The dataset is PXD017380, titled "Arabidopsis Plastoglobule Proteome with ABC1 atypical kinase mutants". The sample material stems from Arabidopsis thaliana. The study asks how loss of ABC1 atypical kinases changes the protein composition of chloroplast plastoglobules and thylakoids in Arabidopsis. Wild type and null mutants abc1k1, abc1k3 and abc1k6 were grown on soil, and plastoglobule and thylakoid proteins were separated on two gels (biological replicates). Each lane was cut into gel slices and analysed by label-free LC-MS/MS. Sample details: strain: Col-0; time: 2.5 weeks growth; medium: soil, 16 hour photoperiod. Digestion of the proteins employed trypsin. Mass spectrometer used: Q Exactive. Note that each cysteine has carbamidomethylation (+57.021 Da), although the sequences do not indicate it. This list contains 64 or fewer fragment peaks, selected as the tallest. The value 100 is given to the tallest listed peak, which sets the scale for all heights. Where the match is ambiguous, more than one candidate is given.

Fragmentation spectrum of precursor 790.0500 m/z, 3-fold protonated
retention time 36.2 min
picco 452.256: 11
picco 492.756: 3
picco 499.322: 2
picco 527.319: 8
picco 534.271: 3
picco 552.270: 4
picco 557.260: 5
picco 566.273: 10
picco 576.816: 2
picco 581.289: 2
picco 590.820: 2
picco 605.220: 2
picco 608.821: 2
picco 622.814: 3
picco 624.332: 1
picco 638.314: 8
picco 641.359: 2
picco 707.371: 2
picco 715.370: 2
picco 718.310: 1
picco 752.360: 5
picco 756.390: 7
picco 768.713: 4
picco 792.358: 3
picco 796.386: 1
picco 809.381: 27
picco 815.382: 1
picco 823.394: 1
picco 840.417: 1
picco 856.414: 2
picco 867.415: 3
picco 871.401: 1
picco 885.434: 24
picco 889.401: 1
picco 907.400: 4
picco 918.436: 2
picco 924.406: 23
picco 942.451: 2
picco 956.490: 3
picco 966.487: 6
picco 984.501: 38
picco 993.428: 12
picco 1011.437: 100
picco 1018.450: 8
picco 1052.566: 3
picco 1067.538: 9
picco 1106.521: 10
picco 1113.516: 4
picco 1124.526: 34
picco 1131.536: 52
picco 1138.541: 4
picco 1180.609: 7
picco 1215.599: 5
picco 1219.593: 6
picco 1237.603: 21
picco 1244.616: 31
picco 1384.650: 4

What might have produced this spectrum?
KDLGINDEVM[Oxidation]LLSDGNGEFTGK
Est. probability: 99%
Could also be: n/a

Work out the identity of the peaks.
452.256 -> y4, 492.756 -> b9^2, 499.322 -> a5, 527.319 -> b5, 557.260 -> b10-18^2, 566.273 -> b10^2, 581.289 -> y5, 622.814 -> b11^2, 624.332 -> b6-17, 638.314 -> y6, 641.359 -> b6, 752.360 -> y7, 756.390 -> b7, 768.713 -> precursor-64^3, 792.358 -> y8-17, 809.381 -> y8, 867.415 -> b8-18, 885.434 -> b8, 924.406 -> y9, 966.487 -> b9-18, 984.501 -> b9, 993.428 -> y10-18, 1011.437 -> y10, 1067.538 -> b10-64, 1106.521 -> y11-18, 1113.516 -> b10-18, 1124.526 -> y11, 1131.536 -> b10, 1219.593 -> y12-18, 1237.603 -> y12, 1244.616 -> b11, 1384.650 -> y13

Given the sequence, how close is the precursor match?
Theoretical m/z = 790.0494, thus error = +0.7 ppm.